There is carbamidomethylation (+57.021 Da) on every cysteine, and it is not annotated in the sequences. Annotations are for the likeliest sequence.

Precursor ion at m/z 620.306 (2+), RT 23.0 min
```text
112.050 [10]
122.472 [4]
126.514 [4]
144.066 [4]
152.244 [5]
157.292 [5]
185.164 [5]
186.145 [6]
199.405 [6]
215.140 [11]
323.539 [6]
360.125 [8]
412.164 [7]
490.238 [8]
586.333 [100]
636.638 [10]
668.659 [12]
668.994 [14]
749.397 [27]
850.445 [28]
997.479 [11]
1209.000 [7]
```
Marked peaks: a2 at 215.14; y9-H2O²⁺ at 490.24; y6 at 586.33; y7 at 749.40; y8 at 850.45; y9 at 997.48
Match: LEM(ox)TYPASVGR
Assignment confidence: good, 90%
Modified residues: oxidation on M3
Chemical formula: C53H86N14O18S
Calculated mass: 1238.5965 Da
Explained intensity: 62%
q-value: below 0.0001
Organism: Ferrimicrobium acidiphilum
Neutral mass: 1238.597 Da
Stretches of unproven order: L1-E2, P6-R11

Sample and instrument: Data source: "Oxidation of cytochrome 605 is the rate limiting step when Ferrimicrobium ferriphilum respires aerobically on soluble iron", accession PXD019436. Sample organism: Ferrimicrobium acidiphilum DSM 19497. Experimental condition: strain: DSM 19497; material: cells. Digested with trypsin. The mass spectrometer used was Orbitrap Fusion, with HCD as the fragmentation method.